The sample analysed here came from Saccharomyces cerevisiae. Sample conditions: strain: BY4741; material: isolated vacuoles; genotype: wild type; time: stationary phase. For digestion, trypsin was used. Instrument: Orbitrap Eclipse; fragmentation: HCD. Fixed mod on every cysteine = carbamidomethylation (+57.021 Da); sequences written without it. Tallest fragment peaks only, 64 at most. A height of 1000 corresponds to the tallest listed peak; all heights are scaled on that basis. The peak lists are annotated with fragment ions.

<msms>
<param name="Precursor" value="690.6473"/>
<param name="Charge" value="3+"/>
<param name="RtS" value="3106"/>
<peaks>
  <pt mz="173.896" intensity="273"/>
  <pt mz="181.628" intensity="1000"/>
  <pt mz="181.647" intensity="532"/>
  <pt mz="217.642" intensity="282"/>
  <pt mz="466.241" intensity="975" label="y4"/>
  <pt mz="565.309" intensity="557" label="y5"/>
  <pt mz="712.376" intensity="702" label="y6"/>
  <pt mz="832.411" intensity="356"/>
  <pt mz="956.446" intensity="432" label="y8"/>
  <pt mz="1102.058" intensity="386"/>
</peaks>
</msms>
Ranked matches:
- DHNASTLGGFNDEFVFSGR	60%